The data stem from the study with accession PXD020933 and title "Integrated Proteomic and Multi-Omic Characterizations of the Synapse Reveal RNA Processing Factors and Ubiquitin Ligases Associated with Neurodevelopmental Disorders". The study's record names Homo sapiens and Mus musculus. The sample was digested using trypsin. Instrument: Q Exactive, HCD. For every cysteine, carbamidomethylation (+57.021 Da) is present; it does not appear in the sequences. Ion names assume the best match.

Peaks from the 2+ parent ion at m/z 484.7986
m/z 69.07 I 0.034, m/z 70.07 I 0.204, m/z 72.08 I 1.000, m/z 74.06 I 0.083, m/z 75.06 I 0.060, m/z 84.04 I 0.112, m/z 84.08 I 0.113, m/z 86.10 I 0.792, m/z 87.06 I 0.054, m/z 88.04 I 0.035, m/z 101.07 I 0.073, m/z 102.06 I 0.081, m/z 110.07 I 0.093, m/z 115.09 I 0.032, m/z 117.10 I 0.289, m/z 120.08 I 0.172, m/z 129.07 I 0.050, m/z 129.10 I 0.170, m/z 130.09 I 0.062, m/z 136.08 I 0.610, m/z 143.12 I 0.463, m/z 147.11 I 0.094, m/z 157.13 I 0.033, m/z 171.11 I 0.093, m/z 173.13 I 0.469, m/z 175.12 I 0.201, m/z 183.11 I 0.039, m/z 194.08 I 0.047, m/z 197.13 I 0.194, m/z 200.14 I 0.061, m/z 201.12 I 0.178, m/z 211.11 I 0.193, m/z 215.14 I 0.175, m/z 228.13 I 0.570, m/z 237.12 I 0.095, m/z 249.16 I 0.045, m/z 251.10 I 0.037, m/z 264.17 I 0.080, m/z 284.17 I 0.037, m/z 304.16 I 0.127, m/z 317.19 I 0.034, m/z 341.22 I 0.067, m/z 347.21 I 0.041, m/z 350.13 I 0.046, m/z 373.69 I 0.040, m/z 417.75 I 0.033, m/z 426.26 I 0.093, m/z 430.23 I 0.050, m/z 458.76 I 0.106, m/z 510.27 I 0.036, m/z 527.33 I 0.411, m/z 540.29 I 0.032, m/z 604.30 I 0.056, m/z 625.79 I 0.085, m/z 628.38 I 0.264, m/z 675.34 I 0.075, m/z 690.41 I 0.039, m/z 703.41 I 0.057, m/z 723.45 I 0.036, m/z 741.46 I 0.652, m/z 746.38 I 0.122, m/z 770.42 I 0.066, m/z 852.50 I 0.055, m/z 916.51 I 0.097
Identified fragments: [(175.12, "y1"), (317.19, "y3"), (527.33, "y5"), (264.17, "y5^2"), (628.38, "y6"), (741.46, "y7"), (228.13, "b2"), (341.22, "b3"), (852.50, "y8-NH3"), (426.26, "y8-H2O^2"), (211.11, "b2-NH3"), (200.14, "a2"), (197.13, "int LT-H2O"), (215.14, "int LT"), (70.07, "immonium P"), (72.08, "immonium V"), (74.06, "immonium T"), (84.04, "immonium Q-NH3"), (86.10, "immonium L/I"), (101.07, "immonium Q")]
Best match: VQLTPLAAR (0.99)
Intensity explained: 53%; Precursor neutral mass: 967.583 Da; Residues whose order the peaks leave open: V1-Q2, P5-L6